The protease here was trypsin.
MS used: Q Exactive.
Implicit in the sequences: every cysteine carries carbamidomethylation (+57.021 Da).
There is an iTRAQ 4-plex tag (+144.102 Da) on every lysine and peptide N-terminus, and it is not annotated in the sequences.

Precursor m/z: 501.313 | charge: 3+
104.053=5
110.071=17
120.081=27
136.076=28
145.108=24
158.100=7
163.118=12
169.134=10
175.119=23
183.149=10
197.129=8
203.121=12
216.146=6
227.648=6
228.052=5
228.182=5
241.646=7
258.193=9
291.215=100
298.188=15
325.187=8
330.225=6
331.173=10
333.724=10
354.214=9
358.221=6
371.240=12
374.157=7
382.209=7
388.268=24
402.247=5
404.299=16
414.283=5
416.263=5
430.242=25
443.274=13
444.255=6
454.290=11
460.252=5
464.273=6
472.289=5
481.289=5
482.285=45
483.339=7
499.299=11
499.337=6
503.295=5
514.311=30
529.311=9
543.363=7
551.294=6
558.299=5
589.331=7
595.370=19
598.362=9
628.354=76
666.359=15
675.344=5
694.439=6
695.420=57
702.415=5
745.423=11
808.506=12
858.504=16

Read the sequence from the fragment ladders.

The precursor at m/z 501.313, charge 3+, has a neutral mass of 1500.917 Da.

y series (read from the C-terminus; start 19.018, water plus a proton):
y1 175.119: +156.101 = R
y3 371.240: +196.121 = possibly P + V (order not shown)
y4 499.299: +128.059 = Q
y5 598.362: +99.063 = V
y6 695.420: +97.058 = P
y7 808.506: +113.086 = L/I
MH+ exceeds the last y ion by 693.42, corresponding to a stretch of undetermined residues

The b ions, taken from the N-terminus, build up from a proton (1.007):
b1 258.193: +257.186 = L/I with the terminal +144.10
b3 482.285: +224.092 = possibly H + S (order not shown)
b4 595.370: +113.085 = L/I
b5 694.439: +99.069 = V

Together the steps give L[gap 224.092]LVLPVQ[gap 196.121]R, with each open stretch written as its mass. Each L may be isoleucine.

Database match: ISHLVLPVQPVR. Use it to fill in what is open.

SH accounts for the 224.092 gap (calc. 224.091).
PV accounts for the 196.121 gap (calc. 196.121).
Calculated mass 1500.926 Da; observed 1500.917 Da.

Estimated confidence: confident
Annotated peaks:
imm(H)	110.071
tag ion	145.108
y1	175.119
b3²⁺	241.646
b1	258.193
b4²⁺	298.188
int. PVQ	325.187
y3-NH3	354.214
y3	371.240
y8²⁺	454.290
b3-H2O	464.273
y4-H2O	481.289
b3	482.285
y4	499.299
b4	595.370
y5	598.362
b5	694.439
y6	695.420
y7	808.506